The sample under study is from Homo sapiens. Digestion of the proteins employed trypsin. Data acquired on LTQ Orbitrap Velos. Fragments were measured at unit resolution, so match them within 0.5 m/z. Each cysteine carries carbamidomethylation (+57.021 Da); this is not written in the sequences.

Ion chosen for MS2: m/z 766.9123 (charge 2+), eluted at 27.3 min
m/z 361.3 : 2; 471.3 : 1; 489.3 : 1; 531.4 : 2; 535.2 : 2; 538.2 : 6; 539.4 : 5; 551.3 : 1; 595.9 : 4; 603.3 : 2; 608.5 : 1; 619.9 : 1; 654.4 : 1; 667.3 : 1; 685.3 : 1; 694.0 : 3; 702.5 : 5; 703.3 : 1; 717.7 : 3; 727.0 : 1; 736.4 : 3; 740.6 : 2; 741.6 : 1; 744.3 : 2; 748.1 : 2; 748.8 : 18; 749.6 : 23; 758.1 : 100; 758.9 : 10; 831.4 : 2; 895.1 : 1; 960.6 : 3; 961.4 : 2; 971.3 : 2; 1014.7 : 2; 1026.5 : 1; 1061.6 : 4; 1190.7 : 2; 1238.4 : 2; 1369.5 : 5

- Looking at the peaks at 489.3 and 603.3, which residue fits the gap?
  With a residue mass of 114.0, asparagine (N) matches the gap of 114.0.

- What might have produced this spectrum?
  QTIETEEVNKTLK
Match probability: 0.99
Alternative assignments: none found

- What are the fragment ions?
  - y(3), 361.3
- y(4), 489.3
- y(5), 603.3
- y(8), 960.6
- y(9), 1061.6
- y(9)^2, 531.4
- y(10)^2, 595.9
- b(12)-NH3, 1369.5
- prec-H2O^2, 758.1
- y(8) M+1, 961.4

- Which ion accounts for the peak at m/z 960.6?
  The peak at m/z 960.6 comes from y(8), that is, the last 8 residues (EEVNKTLK), charge 1+.

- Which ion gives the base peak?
  m/z 758.1 is identified as prec-H2O^2, representing the whole peptide after loss of water.

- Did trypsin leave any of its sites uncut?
  1 found, after K10.